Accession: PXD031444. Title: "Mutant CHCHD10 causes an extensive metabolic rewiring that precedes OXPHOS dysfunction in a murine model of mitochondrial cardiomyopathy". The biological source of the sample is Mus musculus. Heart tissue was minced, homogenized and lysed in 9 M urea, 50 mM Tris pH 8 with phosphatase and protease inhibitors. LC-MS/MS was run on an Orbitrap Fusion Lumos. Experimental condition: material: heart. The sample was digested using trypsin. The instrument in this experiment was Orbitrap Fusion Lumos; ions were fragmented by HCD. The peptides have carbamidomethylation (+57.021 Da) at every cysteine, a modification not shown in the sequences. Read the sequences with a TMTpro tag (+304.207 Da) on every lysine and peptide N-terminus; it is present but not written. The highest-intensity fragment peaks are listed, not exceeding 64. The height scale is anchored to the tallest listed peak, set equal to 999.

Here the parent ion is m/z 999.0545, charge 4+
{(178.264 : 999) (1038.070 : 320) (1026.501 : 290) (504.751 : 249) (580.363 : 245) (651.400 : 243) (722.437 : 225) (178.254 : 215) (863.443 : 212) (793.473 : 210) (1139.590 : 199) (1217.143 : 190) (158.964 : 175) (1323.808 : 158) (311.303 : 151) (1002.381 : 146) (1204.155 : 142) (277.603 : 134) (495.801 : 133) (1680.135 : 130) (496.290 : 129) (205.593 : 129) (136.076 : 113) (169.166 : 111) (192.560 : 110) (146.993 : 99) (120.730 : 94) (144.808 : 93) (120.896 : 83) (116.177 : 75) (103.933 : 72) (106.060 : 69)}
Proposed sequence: SPASDTYIVFGEAKIEDLSQQAQLAAAEK (prob. 90%)
Formula: C159[13C]21H289N37[15N]6O57 | Calculated monoisotopic mass: 3992.1564 Da | Precursor error: +8.1 ppm | Bond coverage: 8 of 28 | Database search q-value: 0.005 | Species: Mus musculus | Measured neutral mass: 3992.189 Da | Residues whose order the peaks leave open: S1-T6, V9-K14, I15-L24, E28-K29
Peak identities: {"136.08": "imm Y", "580.36": "y2", "651.40": "y3", "722.44": "y4", "793.47": "y5", "863.44": "b6", "1026.50": "b7", "1038.07": "b14++", "1139.59": "b8"}